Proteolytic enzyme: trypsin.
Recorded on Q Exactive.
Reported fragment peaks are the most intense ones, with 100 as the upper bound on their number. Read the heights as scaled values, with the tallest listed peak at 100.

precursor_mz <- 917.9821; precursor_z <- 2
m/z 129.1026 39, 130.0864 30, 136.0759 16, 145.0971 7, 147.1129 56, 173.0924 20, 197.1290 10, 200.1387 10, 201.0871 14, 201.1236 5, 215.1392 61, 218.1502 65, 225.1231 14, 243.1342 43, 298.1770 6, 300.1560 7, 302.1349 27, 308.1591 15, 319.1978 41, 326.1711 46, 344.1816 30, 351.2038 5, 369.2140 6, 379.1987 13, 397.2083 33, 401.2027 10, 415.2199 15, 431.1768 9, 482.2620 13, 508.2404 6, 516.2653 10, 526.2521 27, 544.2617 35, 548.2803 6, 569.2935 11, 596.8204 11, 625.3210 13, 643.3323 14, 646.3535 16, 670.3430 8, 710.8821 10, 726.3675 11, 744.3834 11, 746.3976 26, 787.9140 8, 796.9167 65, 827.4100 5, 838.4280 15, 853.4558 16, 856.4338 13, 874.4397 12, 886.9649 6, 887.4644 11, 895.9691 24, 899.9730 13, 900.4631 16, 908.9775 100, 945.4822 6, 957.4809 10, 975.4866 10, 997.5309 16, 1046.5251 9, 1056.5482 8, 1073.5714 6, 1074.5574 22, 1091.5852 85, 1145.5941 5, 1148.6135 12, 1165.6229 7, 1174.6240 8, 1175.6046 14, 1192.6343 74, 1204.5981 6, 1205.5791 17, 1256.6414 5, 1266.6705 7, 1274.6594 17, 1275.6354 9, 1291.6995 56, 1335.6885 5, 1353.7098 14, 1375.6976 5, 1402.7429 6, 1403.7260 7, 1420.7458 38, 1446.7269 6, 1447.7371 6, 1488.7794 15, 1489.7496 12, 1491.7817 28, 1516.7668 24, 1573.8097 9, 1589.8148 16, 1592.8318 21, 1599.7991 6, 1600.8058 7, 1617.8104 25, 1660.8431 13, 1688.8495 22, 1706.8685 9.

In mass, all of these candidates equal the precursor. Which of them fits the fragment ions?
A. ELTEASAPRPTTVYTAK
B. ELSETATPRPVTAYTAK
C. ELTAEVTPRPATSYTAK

C

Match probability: 0.99
Marked peaks:
- 908.9775: precursor-H2O(2+)
- 1091.5852: y10
- 1192.6343: y11
- 218.1502: y2
- 796.9167: y15(2+)
- 215.1392: a2
- 147.1129: y1
- 1291.6995: y12
- 326.1711: b3-H2O
- 243.1342: b2
- 319.1978: y3
- 129.1026: y1-H2O
- 1420.7458: y13
- 544.2617: b5
- 397.2083: b4-H2O
- 344.1816: b3
- 130.0864: y1-NH3
- 1491.7817: y14
- 302.1349: int. TAE
- 526.2521: b5-H2O
- 746.3976: y14(2+)
- 1617.8104: b15
- 1516.7668: b14
- 1688.8495: b16
- 1074.5574: y10-NH3
- 1592.8318: y15
- 173.0924: int. TA
- 853.4558: y16(2+)
- 136.0759: imm(Y)
- 646.3535: y12(2+)
- 997.5309: b9
- 1589.8148: a15
- 415.2199: b4
- 838.4280: y8
- 1488.7794: a14
- 1353.7098: b13
- 225.1231: b2-H2O
- 643.3323: b6
- 1175.6046: y11-NH3
- 201.0871: int. AE
- 625.3210: b6-H2O
- 482.2620: y4
- 569.2935: y5
- 726.3675: b7-H2O
- 744.3834: b7
- 596.8204: y11(2+)
- 401.2027: int. TAEV
- 710.8821: y13(2+)
- 200.1387: y2-H2O
- 516.2653: a5
- 670.3430: y6
- 1174.6240: y11-H2O
- 787.9140: y15-H2O(2+)
- 1403.7260: y13-NH3
- 145.0971: int. TA-CO
- 1266.6705: b12
- 1165.6229: b11
- 300.1560: int. AEV
- 1600.8058: b15-H2O M+1
- 1599.7991: b15-H2O
- 1402.7429: y13-H2O
- 298.1770: int. VTP
- 1073.5714: y10-H2O
- 1335.6885: b13-H2O
- 201.1236: y2-NH3